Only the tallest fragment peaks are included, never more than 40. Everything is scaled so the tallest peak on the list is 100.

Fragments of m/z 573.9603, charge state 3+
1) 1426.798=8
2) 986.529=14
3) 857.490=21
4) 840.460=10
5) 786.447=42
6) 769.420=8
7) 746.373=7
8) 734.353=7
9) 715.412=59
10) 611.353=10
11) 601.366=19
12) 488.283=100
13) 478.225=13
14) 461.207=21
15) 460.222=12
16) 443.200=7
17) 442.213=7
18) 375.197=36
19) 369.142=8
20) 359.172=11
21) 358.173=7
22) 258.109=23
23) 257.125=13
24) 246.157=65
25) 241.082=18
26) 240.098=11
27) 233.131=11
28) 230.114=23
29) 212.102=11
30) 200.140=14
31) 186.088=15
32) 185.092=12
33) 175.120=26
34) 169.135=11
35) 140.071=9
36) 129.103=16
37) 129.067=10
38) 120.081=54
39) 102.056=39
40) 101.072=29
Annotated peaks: 175.120: y(1) +R, 246.157: y(2) +A, 375.197: y(3) +E, 488.283: y(4) +I, 601.366: y(5) +I, 715.412: y(6) +N, 786.447: y(7) +A, 857.490: y(8) +A, 986.529: y(9) +E, 230.114: b(2) +QT, 478.225: b(4) +FT, 734.353: b(6) +QQ, 358.173: y(3)-NH3, 769.420: y(7)-NH3, 840.460: y(8)-NH3, 212.102: b(2)-H2O, 359.172: b(3)-H2O, 460.222: b(4)-H2O, 461.207: b(4)-NH3, 101.072: a(1), 186.088: internal AN, 240.098: internal QE-H2O, 257.125: internal QQ, 258.109: internal QE, 102.056: immonium E, 120.081: immonium F
Suggested sequence: QTFTQQEAANIIEAR
Certainty: 0.99
Alternatives: n/a
Precursor mass error: +0.2 ppm
Bonds covered: 11 of 14
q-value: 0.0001
Protein: Cell division protein FtsA (ftsA, P28264)
Protein positions: 284-298
Taxon: Bacillus subtilis

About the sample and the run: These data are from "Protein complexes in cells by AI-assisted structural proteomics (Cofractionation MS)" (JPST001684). Species sampled: Bacillus subtilis subsp. subtilis str. 168. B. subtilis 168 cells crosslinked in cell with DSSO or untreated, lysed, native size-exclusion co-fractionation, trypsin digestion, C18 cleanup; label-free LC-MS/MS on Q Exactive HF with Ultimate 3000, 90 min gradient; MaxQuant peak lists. Recorded for this sample: strain: 168. Digestion: trypsin.